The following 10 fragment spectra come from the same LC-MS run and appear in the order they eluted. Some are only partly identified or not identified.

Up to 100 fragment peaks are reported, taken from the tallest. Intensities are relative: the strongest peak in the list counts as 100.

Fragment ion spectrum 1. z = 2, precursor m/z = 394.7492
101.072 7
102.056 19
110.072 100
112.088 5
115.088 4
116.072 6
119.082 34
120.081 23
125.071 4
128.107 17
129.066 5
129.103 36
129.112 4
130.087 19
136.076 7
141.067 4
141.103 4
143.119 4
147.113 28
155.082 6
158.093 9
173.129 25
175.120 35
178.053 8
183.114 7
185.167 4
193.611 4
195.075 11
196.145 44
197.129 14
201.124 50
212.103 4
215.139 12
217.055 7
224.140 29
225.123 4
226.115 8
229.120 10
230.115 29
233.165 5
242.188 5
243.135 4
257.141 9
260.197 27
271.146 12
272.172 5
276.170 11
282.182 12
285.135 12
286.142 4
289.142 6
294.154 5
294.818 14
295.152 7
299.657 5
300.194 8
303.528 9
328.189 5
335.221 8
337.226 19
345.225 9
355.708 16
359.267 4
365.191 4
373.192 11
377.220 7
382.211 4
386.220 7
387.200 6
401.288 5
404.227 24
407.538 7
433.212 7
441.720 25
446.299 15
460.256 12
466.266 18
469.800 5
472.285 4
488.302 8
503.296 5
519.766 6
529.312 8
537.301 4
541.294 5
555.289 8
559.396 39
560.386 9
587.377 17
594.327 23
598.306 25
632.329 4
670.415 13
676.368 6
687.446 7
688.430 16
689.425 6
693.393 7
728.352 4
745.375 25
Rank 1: TVVELVK as its M+1 isotope
Confidence: weak, 40%
Alternative assignments: TLGSIGIK - very weak, 5%
The evidence is split between these peptides.
Observed mass: 787.484 Da (M+1 peak)
Fragment assignments under the best match: immonium E = 102.056 | y1-H2O = 129.103 | y1-NH3 = 130.087 | y1 = 147.113 | a2 = 173.129 | b2-H2O = 183.114 | b2 = 201.124 | b3-H2O = 282.182 | b3 = 300.194 | y3 = 359.267 | y5 = 587.377

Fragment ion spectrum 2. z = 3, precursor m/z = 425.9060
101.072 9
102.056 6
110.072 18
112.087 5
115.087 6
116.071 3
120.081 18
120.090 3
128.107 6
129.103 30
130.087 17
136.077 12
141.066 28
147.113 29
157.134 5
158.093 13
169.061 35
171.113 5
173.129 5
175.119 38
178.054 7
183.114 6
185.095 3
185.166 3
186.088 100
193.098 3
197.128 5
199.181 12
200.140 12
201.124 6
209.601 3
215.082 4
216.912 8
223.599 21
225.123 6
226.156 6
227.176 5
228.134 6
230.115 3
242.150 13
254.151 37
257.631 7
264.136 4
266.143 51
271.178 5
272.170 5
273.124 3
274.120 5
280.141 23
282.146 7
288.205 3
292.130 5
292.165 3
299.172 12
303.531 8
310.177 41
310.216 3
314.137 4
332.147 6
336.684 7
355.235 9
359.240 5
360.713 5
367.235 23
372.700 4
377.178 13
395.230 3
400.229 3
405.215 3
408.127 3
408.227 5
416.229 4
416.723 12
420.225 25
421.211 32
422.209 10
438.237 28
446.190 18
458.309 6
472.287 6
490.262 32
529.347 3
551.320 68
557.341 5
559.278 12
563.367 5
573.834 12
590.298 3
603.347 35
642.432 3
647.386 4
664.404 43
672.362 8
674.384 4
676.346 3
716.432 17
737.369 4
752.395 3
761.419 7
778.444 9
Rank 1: HGHNILILSDR as its M+1 isotope
Confidence: very strong, 99%
Chemical formula: C55H91N19O16
Bond coverage: 7 of 10
Observed mass: 1274.696 Da (M+1 peak)
Fragment assignments: immonium H = 110.072 | immonium R-NH3 = 112.087 | y1-NH3 = 158.093 | y1 = 175.119 | b4-NH3^2 = 215.082 | b4^2 = 223.599 | y2-NH3 = 273.124 | b5^2 = 280.141 | b3-H2O = 314.137 | b3 = 332.147 | b6^2 = 336.684 | y3 = 377.178 | b4 = 446.190 | y8^2 = 472.287 | y4 = 490.262 | b5 = 559.278 | y5 = 603.347 | b6 = 672.362 | y6 = 716.432

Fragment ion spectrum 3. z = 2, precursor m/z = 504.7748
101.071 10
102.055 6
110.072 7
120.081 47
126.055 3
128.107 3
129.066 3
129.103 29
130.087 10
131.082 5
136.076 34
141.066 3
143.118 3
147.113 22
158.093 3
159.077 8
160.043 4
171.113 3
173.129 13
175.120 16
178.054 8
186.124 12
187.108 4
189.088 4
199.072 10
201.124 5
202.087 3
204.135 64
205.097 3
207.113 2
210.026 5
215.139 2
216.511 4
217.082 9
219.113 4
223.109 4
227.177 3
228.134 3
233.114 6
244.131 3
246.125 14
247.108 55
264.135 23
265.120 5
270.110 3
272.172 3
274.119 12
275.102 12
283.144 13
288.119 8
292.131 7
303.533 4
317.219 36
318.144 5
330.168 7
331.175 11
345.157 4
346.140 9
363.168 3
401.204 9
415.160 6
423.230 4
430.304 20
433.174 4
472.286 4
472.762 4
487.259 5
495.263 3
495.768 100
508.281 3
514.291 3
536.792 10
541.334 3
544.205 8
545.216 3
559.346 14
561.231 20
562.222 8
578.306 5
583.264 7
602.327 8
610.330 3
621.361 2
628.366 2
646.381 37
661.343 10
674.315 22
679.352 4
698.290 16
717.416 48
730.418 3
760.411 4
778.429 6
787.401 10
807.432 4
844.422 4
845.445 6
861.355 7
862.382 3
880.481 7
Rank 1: unknown
Observed mass: 1007.535 Da

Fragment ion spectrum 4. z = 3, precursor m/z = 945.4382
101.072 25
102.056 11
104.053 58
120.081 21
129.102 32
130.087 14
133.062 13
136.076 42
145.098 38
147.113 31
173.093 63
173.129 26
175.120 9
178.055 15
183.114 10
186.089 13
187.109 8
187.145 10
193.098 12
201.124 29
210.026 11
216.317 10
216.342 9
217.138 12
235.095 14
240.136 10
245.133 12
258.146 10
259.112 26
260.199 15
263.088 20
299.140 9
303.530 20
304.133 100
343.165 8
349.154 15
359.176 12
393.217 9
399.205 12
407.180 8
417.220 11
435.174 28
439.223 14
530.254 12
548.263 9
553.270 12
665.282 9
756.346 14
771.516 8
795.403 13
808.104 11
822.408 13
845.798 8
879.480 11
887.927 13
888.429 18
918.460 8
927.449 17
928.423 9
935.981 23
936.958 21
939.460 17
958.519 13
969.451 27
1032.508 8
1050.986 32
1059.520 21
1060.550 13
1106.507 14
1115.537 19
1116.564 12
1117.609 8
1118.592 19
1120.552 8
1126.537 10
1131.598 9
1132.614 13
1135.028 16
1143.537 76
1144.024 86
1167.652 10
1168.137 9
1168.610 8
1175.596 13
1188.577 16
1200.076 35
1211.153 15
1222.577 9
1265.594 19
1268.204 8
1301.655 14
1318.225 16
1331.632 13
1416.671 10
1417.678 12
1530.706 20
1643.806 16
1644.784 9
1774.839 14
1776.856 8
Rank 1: MAMVLGQYYMLNDLETYNKNYEK as its M+3 isotope
Confidence: strong, 85%
Alternative assignments: MAMVLGQ[+0.9840]YYMLNDLETYNKNYEK as its M+2 isotope - very weak, 5%
The 1 Da shift has two readings: isotope or deamidation.
Chemical formula: C126H191N29O39S3
Bond coverage: 14 of 22
Observed mass: 2833.293 Da (M+3 peak)
Fragment assignments under the best match: immonium Q = 101.072 | immonium E = 102.056 | immonium M = 104.053 | y1-H2O = 129.102 | y1-NH3 = 130.087 | immonium Y = 136.076 | y1 = 147.113 | y2-H2O = 258.146 | internal LND = 343.165 | internal GQY = 349.154 | internal MLN = 359.176 | y3 = 439.223 | y8^2 = 530.254 | y4 = 553.270 | y6 = 795.403 | y13^2 = 822.408 | y14^2 = 887.927 | y14^2+i = 888.429 | y15^2 = 969.451 | y16^2 = 1050.986 | y8 = 1059.520 | y17-NH3^2 = 1106.507 | y18-NH3^2 = 1135.028 | y18^2 = 1143.537 | y9 = 1188.577 | y19^2 = 1200.076 | y10 = 1301.655 | y11 = 1416.671 | y11+i = 1417.678 | b13 = 1530.706 | y13 = 1643.806 | y14 = 1774.839

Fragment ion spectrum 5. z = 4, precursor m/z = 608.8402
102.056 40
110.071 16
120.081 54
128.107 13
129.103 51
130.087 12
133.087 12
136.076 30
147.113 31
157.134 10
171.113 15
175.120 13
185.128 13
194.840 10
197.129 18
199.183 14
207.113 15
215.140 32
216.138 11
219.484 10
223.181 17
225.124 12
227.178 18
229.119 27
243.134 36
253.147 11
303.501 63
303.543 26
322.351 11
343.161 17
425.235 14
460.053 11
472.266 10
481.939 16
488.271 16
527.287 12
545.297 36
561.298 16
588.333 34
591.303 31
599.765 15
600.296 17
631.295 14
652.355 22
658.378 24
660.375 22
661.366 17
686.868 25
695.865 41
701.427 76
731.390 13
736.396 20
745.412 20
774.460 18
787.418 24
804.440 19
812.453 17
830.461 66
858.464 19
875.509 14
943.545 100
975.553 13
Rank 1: no peptide assigned
Observed mass: 2431.332 Da

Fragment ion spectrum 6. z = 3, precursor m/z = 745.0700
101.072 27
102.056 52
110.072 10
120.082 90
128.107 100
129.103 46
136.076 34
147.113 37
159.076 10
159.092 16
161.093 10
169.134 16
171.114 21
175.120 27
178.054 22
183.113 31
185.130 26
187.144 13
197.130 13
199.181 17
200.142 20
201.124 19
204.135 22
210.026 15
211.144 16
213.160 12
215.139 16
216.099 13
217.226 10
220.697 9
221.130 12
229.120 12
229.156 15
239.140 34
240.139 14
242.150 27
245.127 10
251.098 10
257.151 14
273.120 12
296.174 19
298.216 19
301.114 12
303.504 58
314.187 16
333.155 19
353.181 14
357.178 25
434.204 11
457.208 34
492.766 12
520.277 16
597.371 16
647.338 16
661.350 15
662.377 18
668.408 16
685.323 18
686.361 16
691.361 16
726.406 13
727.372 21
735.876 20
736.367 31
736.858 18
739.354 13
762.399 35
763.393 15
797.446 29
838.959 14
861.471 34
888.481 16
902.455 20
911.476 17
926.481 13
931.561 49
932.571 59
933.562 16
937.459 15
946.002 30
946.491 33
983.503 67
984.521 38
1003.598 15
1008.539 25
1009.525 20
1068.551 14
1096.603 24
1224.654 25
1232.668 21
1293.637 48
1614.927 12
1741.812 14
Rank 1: RVDLLAEEGIQFVTNTEIGK as its M+1 isotope
Confidence: very strong, 99%
Chemical formula: C98H162N26O33
Bond coverage: 12 of 19
Observed mass: 2232.188 Da (M+1 peak)
Fragment assignments: immonium Q = 101.072 | immonium E = 102.056 | immonium F = 120.082 | y1-H2O = 129.103 | y1 = 147.113 | y2 = 204.135 | b5 = 597.371 | y6 = 661.350 | b6 = 668.408 | b12^2 = 686.361 | y7 = 762.399 | b7 = 797.446 | y8 = 861.471 | b8 = 926.481 | b9 = 983.503 | y9 = 1008.539 | b10 = 1096.603 | b11 = 1224.654 | y11-NH3 = 1232.668

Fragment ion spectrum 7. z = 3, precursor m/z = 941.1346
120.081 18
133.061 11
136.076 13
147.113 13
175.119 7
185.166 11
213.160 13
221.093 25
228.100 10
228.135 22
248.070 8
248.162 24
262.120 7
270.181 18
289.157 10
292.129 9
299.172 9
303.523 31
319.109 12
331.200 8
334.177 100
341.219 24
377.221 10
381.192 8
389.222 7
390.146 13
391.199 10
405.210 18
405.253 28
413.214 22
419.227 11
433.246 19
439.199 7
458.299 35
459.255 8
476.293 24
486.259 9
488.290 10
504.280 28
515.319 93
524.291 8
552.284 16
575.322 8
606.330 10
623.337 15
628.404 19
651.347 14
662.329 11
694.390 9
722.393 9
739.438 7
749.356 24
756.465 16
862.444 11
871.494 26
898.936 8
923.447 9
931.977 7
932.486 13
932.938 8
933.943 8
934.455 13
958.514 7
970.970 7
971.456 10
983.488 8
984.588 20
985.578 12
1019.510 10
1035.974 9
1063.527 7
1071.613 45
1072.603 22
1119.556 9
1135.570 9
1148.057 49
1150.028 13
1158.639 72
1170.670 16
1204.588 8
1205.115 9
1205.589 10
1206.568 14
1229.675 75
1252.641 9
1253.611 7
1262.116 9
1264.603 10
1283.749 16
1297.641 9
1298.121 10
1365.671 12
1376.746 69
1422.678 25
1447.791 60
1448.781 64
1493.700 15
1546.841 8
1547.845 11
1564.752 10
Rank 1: INANIGNSAVASSIEEEVEKMTWATR as its M+1 isotope
Confidence: moderate, 65%
Observed mass: 2820.382 Da (M+1 peak)
Fragment assignments: y1 = 175.119 | b2 = 228.135 | b3 = 299.172 | b4 = 413.214 | y9-H2O^2 = 552.284 | y16^2 = 933.943 | y17^2 = 983.488 | b20-H2O^2 = 1019.510 | y20^2 = 1119.556 | b22-H2O^2 = 1135.570 | y21^2 = 1148.057 | y22^2 = 1204.588 | b24-NH3^2 = 1264.603

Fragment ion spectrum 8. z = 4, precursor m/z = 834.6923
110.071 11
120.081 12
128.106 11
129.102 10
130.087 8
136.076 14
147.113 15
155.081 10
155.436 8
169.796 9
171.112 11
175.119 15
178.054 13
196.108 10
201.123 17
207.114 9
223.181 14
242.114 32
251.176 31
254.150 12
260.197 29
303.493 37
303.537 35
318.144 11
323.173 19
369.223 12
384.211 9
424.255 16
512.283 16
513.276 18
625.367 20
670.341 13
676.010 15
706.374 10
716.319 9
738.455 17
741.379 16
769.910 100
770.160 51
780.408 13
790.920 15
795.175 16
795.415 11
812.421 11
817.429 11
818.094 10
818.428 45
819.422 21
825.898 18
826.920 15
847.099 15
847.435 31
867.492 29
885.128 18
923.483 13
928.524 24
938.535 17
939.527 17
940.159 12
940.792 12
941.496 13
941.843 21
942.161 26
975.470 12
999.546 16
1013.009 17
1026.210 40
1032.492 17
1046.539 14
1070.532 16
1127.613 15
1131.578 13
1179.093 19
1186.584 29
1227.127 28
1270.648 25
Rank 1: GTTPGVGLISPPPHHDIYSIEDLAELIHDLK as its M+1 isotope
Confidence: strong, 90%
Chemical formula: C151H236N38O47
Bond coverage: 10 of 30
Observed mass: 3334.740 Da (M+1 peak)
Fragment assignments: immonium H = 110.071 | y1-H2O = 129.102 | y1-NH3 = 130.087 | immonium Y = 136.076 | y1 = 147.113 | b3-H2O = 242.114 | y2 = 260.197 | y4 = 512.283 | y5 = 625.367 | y6 = 738.455 | y21^3 = 818.094 | y21^3+i = 818.428 | y22^3 = 847.099 | y22^3+i = 847.435 | y7 = 867.492 | y8 = 938.535 | y25^3 = 941.496

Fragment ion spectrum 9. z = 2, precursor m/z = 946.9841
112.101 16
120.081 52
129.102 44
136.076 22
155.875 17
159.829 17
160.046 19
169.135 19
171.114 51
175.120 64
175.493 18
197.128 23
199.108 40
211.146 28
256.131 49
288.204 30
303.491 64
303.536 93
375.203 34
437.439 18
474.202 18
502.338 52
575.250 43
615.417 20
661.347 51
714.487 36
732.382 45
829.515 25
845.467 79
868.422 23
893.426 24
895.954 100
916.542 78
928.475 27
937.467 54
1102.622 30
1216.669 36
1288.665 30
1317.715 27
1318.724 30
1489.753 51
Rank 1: TPGFGDTNWSDVITILR as its M+1 isotope
Confidence: very strong, 99%
Chemical formula: C85H130N22O27
Bond coverage: 14 of 16
Observed mass: 1891.954 Da (M+1 peak)
Fragment assignments: immonium F = 120.081 | a2 = 171.114 | y1 = 175.120 | b2 = 199.108 | b3 = 256.131 | y2 = 288.204 | internal PGFGD = 474.202 | y4 = 502.338 | b6 = 575.250 | y5 = 615.417 | y6 = 714.487 | y7 = 829.515 | y16^2 = 895.954 | y8 = 916.542 | precursor-H2O^2 = 937.467 | y9 = 1102.622 | y10 = 1216.669 | y11 = 1317.715 | y11+i = 1318.724 | y13 = 1489.753

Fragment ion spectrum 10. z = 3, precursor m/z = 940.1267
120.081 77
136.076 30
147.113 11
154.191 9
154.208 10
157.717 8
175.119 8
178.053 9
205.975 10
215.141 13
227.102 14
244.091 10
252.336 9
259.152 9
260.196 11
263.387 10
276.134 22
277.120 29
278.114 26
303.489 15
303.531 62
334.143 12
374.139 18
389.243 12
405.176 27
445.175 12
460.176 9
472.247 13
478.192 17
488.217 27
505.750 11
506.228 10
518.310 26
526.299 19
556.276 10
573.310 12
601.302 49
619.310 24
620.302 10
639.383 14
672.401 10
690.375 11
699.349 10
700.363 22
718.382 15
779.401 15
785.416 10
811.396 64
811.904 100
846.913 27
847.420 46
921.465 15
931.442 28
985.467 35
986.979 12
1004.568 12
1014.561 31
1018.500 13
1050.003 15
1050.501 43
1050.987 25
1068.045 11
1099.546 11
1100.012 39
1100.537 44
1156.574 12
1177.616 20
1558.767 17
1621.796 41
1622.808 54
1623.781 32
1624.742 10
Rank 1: AGFETLVEGGYAPEM[+15.9949]AYFEVLHELK as its M+2 isotope
Confidence: strong, 95%
Chemical formula: C130H190N28O40S
Bond coverage: 15 of 24
Observed mass: 2817.358 Da (M+2 peak)
Fragment assignments: immonium F = 120.081 | immonium Y = 136.076 | y1 = 147.113 | internal TL = 215.141 | internal PE = 227.102 | internal EGG = 244.091 | y2 = 260.196 | b3 = 276.134 | internal FE = 277.120 | internal GGY = 278.114 | internal PEM[+15.9949] = 374.139 | y3 = 389.243 | b4 = 405.176 | internal APEM[+15.9949] = 445.175 | b5-H2O = 488.217 | b5 = 506.228 | y4 = 526.299 | b6-H2O = 601.302 | b6 = 619.310 | y5 = 639.383 | b7-H2O = 700.363 | b7 = 718.382 | y13-CH4SO^2 = 779.401 | y13^2 = 811.396 | y13^2+i = 811.904 | y14^2 = 846.913 | b8 = 847.420 | y17^2 = 985.467 | y8 = 1014.561 | y18^2 = 1050.003 | y18^2+i = 1050.501 | y19^2 = 1099.546 | y9 = 1177.616 | y13 = 1621.796 | y13+i = 1622.808

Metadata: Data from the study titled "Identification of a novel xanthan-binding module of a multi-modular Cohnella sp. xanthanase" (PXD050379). The sample was taken from Cohnella sp. Culture supernatants in LDS buffer, short NuPAGE run, in-gel trypsin digestion; nanoLC C18 110 min gradient on Q Exactive HF-X, positive DDA HCD; MaxQuant LFQ. Conditions of this sample: strain: 56 VKM B-36720; genome: JAZDQE000000000; material: culture supernatant (secretome); extract: in-gel tryptic digest. Peptides were produced with trypsin as the protease. Fragmentation by HCD.